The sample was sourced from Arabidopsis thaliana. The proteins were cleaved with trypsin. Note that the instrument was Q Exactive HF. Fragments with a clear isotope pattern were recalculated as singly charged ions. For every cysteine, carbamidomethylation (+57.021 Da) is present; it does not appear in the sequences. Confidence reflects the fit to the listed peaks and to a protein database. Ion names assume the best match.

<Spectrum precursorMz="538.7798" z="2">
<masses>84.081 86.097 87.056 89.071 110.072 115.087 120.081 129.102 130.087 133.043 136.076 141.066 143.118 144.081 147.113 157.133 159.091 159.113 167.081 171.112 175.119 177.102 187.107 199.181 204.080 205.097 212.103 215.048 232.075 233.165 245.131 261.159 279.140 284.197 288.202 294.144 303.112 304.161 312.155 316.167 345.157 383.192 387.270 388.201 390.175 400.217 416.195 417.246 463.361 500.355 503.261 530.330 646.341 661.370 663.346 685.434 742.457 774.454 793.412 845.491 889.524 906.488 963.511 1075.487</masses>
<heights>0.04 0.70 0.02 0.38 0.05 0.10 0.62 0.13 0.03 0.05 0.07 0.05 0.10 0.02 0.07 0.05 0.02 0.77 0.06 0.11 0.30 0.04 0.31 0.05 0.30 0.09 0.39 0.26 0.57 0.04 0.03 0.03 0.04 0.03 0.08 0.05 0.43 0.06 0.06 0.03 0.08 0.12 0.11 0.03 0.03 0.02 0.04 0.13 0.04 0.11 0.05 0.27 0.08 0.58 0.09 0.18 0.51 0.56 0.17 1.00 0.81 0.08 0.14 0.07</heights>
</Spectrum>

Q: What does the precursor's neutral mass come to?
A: Take the m/z, subtract 1.00728, multiply what remains by 2, and you get 1075.545 Da.

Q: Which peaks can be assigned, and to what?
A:
ion	m/z
y1 +R	175.119
y2 +E	304.161
y3 +L	417.246
y4 +L	530.330
y5 +M	661.370
y6 +L	774.454
y7 +A	845.491
y8++ +C	503.261
b2 +AC	232.075
b3 +A	303.112
b4 +L	416.195
y3-NH3	400.217
a2	204.080
a4	388.201
internal LM	245.131
internal ALM	316.167
internal CAL	345.157
L/I immonium	86.097
C(cam) immonium	133.043

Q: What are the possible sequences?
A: ACALMLLER (confidence 99%)

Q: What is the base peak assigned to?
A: The identity of the m/z 845.491 peak is y7: the last 7 residues (ALMLLER), charge 1+.

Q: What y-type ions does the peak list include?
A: y1, y2, y3, y4, y5, y6, y7 and y8.

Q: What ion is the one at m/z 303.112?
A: For m/z 303.112, the assignment is b3: the first 3 residues (ACA), charge 1+.